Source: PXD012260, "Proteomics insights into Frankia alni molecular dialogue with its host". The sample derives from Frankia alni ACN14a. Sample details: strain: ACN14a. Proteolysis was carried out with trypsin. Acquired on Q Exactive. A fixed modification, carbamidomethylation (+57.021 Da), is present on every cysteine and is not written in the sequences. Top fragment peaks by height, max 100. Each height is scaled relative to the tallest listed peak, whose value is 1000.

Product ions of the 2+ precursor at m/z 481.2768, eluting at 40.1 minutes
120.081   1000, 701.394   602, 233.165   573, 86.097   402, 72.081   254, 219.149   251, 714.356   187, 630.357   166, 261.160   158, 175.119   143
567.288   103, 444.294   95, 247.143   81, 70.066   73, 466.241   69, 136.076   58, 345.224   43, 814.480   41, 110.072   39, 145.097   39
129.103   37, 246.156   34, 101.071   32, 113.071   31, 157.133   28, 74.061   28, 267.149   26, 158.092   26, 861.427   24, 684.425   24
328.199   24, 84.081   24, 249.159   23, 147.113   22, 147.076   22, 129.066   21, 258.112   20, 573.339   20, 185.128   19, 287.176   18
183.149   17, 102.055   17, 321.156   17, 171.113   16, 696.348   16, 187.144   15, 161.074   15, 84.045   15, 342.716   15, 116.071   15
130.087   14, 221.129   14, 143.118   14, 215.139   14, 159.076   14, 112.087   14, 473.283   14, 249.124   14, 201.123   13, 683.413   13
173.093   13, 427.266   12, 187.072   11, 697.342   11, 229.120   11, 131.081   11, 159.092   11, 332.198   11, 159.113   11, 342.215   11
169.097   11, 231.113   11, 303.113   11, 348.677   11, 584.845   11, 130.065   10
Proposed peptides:
1) FLAGEVGIR [firm, 99%]
Modified residues: none
Chemical formula: C44H72N12O12
Calculated monoisotopic mass: 960.5393 Da
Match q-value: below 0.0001
Neutral mass: 960.539 Da
Order taken from the database: G7-I8
Fragment assignments:
120.081 F immonium
701.394 y7
233.165 a2
86.097 L/I immonium
72.081 V immonium
630.357 y6
261.160 b2
175.119 y1
444.294 y4
345.224 y3
814.480 y8
101.071 internal-AG-CO
157.133 internal-LA-CO
158.092 y1-NH3
328.199 y3-NH3
129.066 internal-AG
573.339 y5
185.128 internal-LA
287.176 y5++
102.055 E immonium
171.113 internal-GI
84.045 E-H2O immonium
143.118 internal-GI-CO
159.076 internal-GE-CO
112.087 R-NH3 immonium
201.123 internal-EV-CO
427.266 y4-NH3
187.072 internal-GE
229.120 internal-EV
332.198 b3
Probably co-isolated: VFFTGAYR, 2+, precursor 480.75. Ions: b2 247.143, y4 466.241, y5 567.288, y6 714.356, y7 861.427